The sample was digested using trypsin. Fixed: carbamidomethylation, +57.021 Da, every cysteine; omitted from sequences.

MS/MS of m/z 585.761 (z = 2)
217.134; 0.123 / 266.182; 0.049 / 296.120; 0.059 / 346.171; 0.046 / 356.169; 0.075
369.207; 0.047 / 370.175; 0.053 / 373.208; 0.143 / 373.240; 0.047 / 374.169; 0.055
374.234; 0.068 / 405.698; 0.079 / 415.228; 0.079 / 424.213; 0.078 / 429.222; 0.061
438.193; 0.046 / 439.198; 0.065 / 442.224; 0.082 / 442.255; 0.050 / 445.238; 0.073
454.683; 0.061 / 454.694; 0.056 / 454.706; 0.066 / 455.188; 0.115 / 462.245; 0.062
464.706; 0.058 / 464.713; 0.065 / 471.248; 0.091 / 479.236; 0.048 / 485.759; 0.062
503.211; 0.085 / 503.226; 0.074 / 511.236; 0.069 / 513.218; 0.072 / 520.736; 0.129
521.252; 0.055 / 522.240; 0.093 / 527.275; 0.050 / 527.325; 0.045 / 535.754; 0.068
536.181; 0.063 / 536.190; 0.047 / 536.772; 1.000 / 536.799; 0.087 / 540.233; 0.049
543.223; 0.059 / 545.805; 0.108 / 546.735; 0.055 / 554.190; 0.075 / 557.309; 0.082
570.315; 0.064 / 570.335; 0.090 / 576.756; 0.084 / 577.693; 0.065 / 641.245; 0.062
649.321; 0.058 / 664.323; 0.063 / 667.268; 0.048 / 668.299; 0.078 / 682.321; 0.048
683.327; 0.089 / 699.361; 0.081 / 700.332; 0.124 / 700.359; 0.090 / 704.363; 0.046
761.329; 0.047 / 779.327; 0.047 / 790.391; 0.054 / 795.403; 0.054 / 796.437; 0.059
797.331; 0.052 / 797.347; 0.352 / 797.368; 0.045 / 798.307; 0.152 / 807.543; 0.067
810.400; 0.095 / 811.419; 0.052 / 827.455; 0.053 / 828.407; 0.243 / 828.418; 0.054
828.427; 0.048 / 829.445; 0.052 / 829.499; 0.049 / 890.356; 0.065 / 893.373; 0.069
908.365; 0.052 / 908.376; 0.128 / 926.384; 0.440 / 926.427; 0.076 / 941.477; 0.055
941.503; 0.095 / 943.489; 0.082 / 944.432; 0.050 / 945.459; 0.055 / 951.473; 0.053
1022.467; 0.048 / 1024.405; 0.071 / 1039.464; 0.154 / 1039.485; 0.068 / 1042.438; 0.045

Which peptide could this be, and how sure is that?
MLEEKS[Phospho]PEK
Chance of being right: 99%

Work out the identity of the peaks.
373.208 -> y3 | 668.299 -> y5 | 797.347 -> y6 | 926.384 -> y7 | 1039.464 -> y8 | 374.169 -> b3 | 503.211 -> b4 | 798.307 -> b6 | 1024.405 -> b8 | 442.224 -> y4-H3PO4 | 570.315 -> y5-H3PO4 | 699.361 -> y6-H3PO4 | 779.327 -> y6-H2O | 828.407 -> y7-H3PO4 | 908.376 -> y7-H2O | 454.694 -> y7-H2O(2+) | 455.188 -> y7-NH3(2+) | 941.503 -> y8-H3PO4 | 471.248 -> y8-H3PO4(2+) | 511.236 -> y8-H2O(2+) | 700.332 -> b6-H3PO4 | 926.427 -> b8-H3PO4 | 217.134 -> a2 | 536.772 -> prec-H3PO4(2+) | 576.756 -> prec-H2O(2+)

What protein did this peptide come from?
Microtubule-associated protein 1A (MAP1A, P78559), residues 1595 to 1603.

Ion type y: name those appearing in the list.
y3, y5, y6, y7 and y8.

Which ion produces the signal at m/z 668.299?
m/z 668.299 is labelled y5, which refers to the last 5 residues (KSPEK), charge 1+.